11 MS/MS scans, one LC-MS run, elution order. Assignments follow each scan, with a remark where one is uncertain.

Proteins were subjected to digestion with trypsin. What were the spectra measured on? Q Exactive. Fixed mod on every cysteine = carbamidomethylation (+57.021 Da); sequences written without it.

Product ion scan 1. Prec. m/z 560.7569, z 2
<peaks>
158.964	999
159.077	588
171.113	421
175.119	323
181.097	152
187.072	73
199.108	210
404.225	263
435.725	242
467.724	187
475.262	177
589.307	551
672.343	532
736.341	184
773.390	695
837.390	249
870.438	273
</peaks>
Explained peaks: 773.390 is y7-CH4SO | 159.077 is a2 | 589.307 is y5 | 672.343 is y6-CH4SO | 171.113 is int PT-CO | 175.119 is y1 | 870.438 is y8-CH4SO | 404.225 is y3 | 837.390 is y7 | 435.725 is y8-CH4SO++ | 199.108 is int PT | 467.724 is y8++ | 736.341 is y6 | 475.262 is y4 | 181.097 is int PT-H2O | 187.072 is b2
ID: DAPTM(ox)NATQR
Conf.: near certain, 99%
Monoisotopic mass: 1119.4979 Da; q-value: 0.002; Residues the ladder does not order: D1-A2, T8-Q9

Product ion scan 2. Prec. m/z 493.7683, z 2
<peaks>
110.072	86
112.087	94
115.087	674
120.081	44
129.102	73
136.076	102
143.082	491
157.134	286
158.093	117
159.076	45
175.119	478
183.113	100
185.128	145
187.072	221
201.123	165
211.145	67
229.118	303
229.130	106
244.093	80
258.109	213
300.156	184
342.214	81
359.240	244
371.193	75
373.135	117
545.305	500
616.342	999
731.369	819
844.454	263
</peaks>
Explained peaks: 616.342 is y6 | 731.369 is y7 | 115.087 is a2 | 545.305 is y5 | 143.082 is b2 | 175.119 is y1 | 229.118 is int LD | 157.134 is int AL-CO | 844.454 is y8 | 359.240 is y3 | 187.072 is int DA | 258.109 is int AGE | 300.156 is int ALD | 201.123 is int LD-CO | 185.128 is int AL | 158.093 is y1-NH3 | 373.135 is int DAGE | 229.130 is y2-NH3 | 112.087 is immonium R-NH3 | 342.214 is y3-NH3 | 244.093 is int DAG | 371.193 is b4 | 159.076 is int DA-CO
ID: AALDAGELAR
Conf.: near certain, 99%
Monoisotopic mass: 985.5193 Da; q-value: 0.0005; Residues the ladder does not order: G6-E7, L8-A9

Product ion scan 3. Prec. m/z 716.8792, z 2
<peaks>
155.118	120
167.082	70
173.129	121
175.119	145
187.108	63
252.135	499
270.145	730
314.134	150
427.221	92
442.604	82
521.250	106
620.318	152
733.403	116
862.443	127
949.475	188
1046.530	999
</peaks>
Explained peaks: 1046.530 is y9 | 270.145 is b3-H2O | 949.475 is y8 | 620.318 is y5 | 314.134 is int PSE | 175.119 is y1 | 862.443 is y7 | 733.403 is y6 | 521.250 is y4 | 427.221 is int PSEI | 187.108 is b2
ID: VSTVPSEIVMQSR
Conf.: near certain, 99%
Monoisotopic mass: 1431.7392 Da; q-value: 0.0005; Residues the ladder does not order: V1-S2, T3-V4, M10-S12

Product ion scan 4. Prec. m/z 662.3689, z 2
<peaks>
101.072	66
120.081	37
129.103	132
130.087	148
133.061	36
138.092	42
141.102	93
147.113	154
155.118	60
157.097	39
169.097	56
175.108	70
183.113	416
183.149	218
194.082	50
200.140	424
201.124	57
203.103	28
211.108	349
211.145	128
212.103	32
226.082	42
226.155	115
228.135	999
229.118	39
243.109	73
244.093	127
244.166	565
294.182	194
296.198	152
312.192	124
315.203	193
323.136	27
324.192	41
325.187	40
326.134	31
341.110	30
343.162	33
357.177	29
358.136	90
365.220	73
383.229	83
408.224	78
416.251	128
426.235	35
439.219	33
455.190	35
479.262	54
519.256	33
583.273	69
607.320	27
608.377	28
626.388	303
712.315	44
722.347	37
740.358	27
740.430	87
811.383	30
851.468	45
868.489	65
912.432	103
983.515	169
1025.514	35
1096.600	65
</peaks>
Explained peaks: 228.135 is b2 | 244.166 is y2 | 200.140 is a2 | 211.108 is b2-NH3 | 626.388 is y6 | 183.149 is int PL-CO | 294.182 is int PLT-H2O | 315.203 is y3 | 983.515 is y9 | 147.113 is y1 | 130.087 is y1-NH3 | 129.103 is y1-H2O | 416.251 is y4 | 211.145 is int PL | 244.093 is int DQ | 312.192 is int PLT | 226.155 is y2-H2O | 141.102 is int AP-CO | 358.136 is int DQN | 740.430 is y7 | 383.229 is int PLTA | 243.109 is int QN | 101.072 is immonium Q | 868.489 is y8 | 1096.600 is y10 | 201.124 is int ID-CO | 169.097 is int AP | 851.468 is y8-NH3 | 324.192 is b3-NH3 | 325.187 is int NPL | 229.118 is int ID | 426.235 is y8-NH3++ | 455.190 is int DQNP | 343.162 is int NID | 439.219 is b4-NH3 | 212.103 is int NP | 357.177 is int IDQ | 608.377 is y6-H2O
ID: LNIDQNPLTAPK
Conf.: near certain, 99%
Monoisotopic mass: 1322.7194 Da; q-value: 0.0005; Residues the ladder does not order: L1-N2, P7-L8

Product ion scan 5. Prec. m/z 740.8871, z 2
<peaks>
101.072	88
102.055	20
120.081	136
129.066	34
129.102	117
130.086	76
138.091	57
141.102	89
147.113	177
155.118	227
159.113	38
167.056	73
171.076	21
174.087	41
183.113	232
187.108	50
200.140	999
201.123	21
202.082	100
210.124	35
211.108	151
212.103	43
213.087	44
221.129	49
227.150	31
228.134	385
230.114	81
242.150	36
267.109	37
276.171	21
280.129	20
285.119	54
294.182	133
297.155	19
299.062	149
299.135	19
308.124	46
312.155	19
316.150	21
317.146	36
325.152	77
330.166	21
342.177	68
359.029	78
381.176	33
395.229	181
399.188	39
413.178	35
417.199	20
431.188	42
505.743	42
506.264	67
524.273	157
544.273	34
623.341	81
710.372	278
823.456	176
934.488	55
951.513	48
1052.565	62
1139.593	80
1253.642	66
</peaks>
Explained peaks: 200.140 is a2 | 228.134 is b2 | 710.372 is y6 | 183.113 is int IS-H2O | 395.229 is y3 | 147.113 is y1 | 823.456 is y7 | 524.273 is y4 | 211.108 is b2-NH3 | 120.081 is immonium F | 294.182 is y2 | 129.102 is y1-H2O | 202.082 is int NS | 101.072 is immonium Q | 230.114 is int TQ | 623.341 is y5 | 1139.593 is y10 | 325.152 is b3-NH3 | 130.086 is y1-NH3 | 342.177 is b3 | 506.264 is y4-H2O | 1253.642 is y11 | 1052.565 is y9 | 934.488 is y8-NH3 | 187.108 is int SV | 951.513 is y8 | 212.103 is int TQ-H2O | 431.188 is int NSTQ | 174.087 is int NS-CO | 159.113 is int SV-CO | 317.146 is int STQ | 242.150 is int QI | 210.124 is b2-H2O | 316.150 is int SVE | 201.123 is int IS | 330.166 is int VET | 276.171 is y2-H2O | 102.055 is immonium E | 417.199 is int SVET | 299.135 is int STQ-H2O | 312.155 is int VET-H2O
ID: NLNSTQISVETFK
Conf.: near certain, 99%
Monoisotopic mass: 1479.7569 Da; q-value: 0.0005; Residues the ladder does not order: N1-L2

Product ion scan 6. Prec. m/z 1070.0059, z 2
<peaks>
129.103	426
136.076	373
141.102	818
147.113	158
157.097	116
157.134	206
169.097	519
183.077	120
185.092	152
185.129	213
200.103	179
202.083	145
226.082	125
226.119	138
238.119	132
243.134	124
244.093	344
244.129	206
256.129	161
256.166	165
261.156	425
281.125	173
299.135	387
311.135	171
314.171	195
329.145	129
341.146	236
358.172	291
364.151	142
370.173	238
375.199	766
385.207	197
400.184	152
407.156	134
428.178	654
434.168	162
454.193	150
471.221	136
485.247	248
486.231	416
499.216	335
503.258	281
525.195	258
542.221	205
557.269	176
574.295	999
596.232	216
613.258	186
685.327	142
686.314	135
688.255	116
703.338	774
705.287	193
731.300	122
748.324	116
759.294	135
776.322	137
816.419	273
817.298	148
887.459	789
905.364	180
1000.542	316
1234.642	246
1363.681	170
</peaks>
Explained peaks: 574.295 is y5 | 141.102 is a2 | 887.459 is y8 | 703.338 is y6 | 375.199 is y3 | 428.178 is int PSNE | 169.097 is b2 | 129.103 is y1-H2O | 261.156 is y2 | 486.231 is y4-NH3 | 299.135 is int PSN | 136.076 is immonium Y | 244.093 is int NE | 499.216 is b5 | 1000.542 is y9 | 358.172 is y3-NH3 | 503.258 is y4 | 816.419 is y7 | 485.247 is y4-H2O | 1234.642 is y11 | 370.173 is b4 | 596.232 is b6-NH3 | 185.129 is int AI | 157.134 is int AI-CO | 244.129 is y2-NH3 | 542.221 is int PSNEN | 385.207 is int AIEA | 314.171 is int AIE | 705.287 is int PSNENY | 613.258 is b6 | 905.364 is b8 | 200.103 is int AQ | 557.269 is y5-NH3 | 281.125 is int PSN-H2O | 311.135 is int EAQ-H2O | 1363.681 is y12 | 256.166 is int AIA | 256.129 is b3 | 147.113 is y1 | 185.092 is int PS | 202.083 is int SN | 364.151 is int EYA | 685.327 is y6-H2O | 776.322 is b7 | 471.221 is a5 | 759.294 is b7-NH3 | 686.314 is y6-NH3 | 407.156 is int ENY | 238.119 is b3-H2O | 329.145 is int EAQ | 226.082 is int NE-H2O | 243.134 is int IE | 157.097 is int PS-CO | 748.324 is a7
ID: APSNENYEYAIAIEAQNNK
Conf.: near certain, 99%
Monoisotopic mass: 2137.9916 Da; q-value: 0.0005; Residues the ladder does not order: A1-P2, Y9-A10

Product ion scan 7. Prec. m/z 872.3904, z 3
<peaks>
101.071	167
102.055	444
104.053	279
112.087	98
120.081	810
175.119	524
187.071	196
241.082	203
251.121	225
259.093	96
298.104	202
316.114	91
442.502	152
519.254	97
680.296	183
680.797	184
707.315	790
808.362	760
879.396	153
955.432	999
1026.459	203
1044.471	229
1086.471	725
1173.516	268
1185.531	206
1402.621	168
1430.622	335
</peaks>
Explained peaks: 955.432 is y8 | 120.081 is immonium F | 707.315 is y6 | 808.362 is y7 | 1086.471 is y9 | 175.119 is y1 | 102.055 is a1 | 1430.622 is b13 | 104.053 is immonium M | 1173.516 is b10 | 1044.471 is b9 | 251.121 is y4-H2O++ | 1185.531 is y10 | 241.082 is int EE-H2O | 1026.459 is b9-H2O | 298.104 is int EEG-H2O | 187.071 is int EG | 680.797 is b12++ isotope | 680.296 is b12++ | 1402.621 is a13 | 101.071 is immonium Q | 879.396 is b8-H2O | 112.087 is immonium R-NH3 | 519.254 is y4 | 259.093 is int EE | 316.114 is int EEG
ID: EAQERPEGFEEGAVMFTGMNTER
Conf.: very likely, 90%
Monoisotopic mass: 2614.1428 Da; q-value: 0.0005; Residues the ladder does not order: E1-F9, E11-G12, G18-M19, N20-E22

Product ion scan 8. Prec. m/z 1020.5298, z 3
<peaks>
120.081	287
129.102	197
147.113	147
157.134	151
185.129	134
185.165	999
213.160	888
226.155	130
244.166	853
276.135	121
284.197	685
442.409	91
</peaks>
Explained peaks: 185.165 is a2 | 213.160 is b2 | 244.166 is y2 | 284.197 is b3 | 120.081 is immonium F | 129.102 is y1-H2O | 157.134 is int IA-CO | 147.113 is y1 | 185.129 is int IA | 226.155 is y2-H2O | 276.135 is int FQ
ID: VIALGSGIENDDKQHTTETTLFQFAVPK
Conf.: toss-up, 60%
Alternative assignments: something unlisted (toss-up, 40%)

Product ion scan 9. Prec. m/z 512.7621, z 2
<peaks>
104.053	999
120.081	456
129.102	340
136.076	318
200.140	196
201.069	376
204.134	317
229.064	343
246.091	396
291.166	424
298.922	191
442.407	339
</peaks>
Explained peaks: 104.053 is immonium M | 120.081 is immonium F | 291.166 is y3 | 246.091 is b2 | 229.064 is b2-NH3 | 129.102 is y1-H2O | 204.134 is y2
ID: MNLFDLSGK
Conf.: very likely, 90%
Monoisotopic mass: 1023.5059 Da; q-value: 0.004; Residues the ladder does not order: M1-N2, L3-L6, G8-K9

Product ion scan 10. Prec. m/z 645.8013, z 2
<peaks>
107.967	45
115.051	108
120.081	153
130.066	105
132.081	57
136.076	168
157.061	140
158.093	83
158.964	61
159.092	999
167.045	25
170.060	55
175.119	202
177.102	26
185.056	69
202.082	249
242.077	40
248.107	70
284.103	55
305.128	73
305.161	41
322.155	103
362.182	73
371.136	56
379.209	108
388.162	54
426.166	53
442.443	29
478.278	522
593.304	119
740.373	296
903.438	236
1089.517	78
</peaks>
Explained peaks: 159.092 is immonium W | 478.278 is y4 | 740.373 is y6 | 202.082 is b2 | 903.438 is y7 | 175.119 is y1 | 136.076 is immonium Y | 120.081 is immonium F | 593.304 is y5 | 379.209 is y3 | 158.093 is y1-NH3 | 1089.517 is y8 | 362.182 is y3-NH3 | 185.056 is b2-NH3 | 371.136 is b3-NH3 | 388.162 is b3 | 426.166 is int YFD | 305.161 is y2-NH3
ID: SNWYFDVGFR
Conf.: near certain, 99%
Monoisotopic mass: 1289.5829 Da; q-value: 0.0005; Residues the ladder does not order: S1-N2, G8-F9

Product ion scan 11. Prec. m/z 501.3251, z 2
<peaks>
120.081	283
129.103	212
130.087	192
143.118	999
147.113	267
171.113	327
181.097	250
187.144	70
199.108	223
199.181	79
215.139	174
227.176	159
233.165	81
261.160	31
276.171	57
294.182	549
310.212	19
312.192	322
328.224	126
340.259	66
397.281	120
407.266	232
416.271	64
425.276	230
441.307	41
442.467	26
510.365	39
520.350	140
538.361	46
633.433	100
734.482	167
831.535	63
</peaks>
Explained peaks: 143.118 is a2 | 294.182 is y2 | 171.113 is b2 | 312.192 is int IPT | 120.081 is immonium F | 147.113 is y1 | 181.097 is int PT-H2O | 407.266 is y3 | 425.276 is int IPTL | 199.108 is int PT | 129.103 is y1-H2O | 130.087 is y1-NH3 | 215.139 is int TL | 734.482 is y6 | 227.176 is int LI | 520.350 is y4 | 328.224 is int TLI | 633.433 is y5 | 233.165 is int LF-CO | 199.181 is int LI-CO | 187.144 is int TL-CO | 340.259 is int LIL | 416.271 is y7++ | 831.535 is y7 | 276.171 is y2-H2O | 538.361 is int PTLIL | 441.307 is int TLIL | 261.160 is int LF | 310.212 is int TLI-H2O
ID: GIPTLILFK
Conf.: near certain, 99%
Monoisotopic mass: 1000.6321 Da; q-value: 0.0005; Residues the ladder does not order: G1-I2